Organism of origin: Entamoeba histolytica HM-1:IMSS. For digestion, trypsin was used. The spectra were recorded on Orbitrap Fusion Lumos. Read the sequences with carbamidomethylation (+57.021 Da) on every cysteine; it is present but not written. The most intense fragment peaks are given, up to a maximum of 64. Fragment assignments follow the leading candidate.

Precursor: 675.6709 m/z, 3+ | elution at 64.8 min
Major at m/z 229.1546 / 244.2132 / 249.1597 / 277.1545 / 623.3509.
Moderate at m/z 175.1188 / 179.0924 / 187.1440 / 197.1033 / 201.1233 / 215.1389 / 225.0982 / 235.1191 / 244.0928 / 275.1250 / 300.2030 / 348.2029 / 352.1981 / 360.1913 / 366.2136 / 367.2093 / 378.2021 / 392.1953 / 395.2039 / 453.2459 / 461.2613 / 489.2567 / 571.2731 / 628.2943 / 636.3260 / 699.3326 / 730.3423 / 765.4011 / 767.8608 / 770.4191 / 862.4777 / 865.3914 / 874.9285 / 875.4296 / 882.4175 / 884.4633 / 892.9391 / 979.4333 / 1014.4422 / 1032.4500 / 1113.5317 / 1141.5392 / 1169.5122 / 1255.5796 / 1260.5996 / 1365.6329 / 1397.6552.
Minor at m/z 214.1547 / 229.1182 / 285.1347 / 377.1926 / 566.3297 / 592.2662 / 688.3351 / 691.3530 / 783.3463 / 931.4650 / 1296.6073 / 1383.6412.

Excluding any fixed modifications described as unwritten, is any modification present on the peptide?
None.

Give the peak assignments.
229.15 = y2 +PL; 366.21 = y3 +H; 453.25 = y4 +S; 566.33 = y5 +I; 623.35 = y6 +G; 770.42 = y7 +F; 884.46 = y8 +N; 1113.53 = y11 +GGD; 1260.60 = y12 +F; 1397.66 = y13 +H; 699.33 = y13^2; 767.86 = y14^2 +H; 874.93 = y16^2 +TL; 931.47 = y17^2 +L; 277.15 = b2 +YL; 378.20 = b3 +T; 765.40 = b6 +LHH; 1141.54 = b10; 571.27 = b10^2; 1255.58 = b11 +N; 628.29 = b11^2; 730.34 = b13^2 +FG; 348.20 = y3-H2O; 360.19 = b3-H2O; 249.16 = a2; 187.14 = int. LT-CO; 197.10 = int. SH-CO; 201.12 = int. IS; 215.14 = int. LT; 225.10 = int. SH; 235.12 = int. HP; 275.13 = int. HH; 285.13 = int. HF; 352.20 = int. TLH; 395.20 = int. GISH; 489.26 = int. TLHH; 875.43 = y16^2 iso1

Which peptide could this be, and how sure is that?
YLTLHHFGGDNFGISHPL
Assignment confidence: very strong, 99%
Not ruled out: -

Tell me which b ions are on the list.
b2, b3, b6, b10, b11 and b13.

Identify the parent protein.
Flavin reductase like domain-containing protein (EHI_198610, C4LWQ7), residues 169 to 186.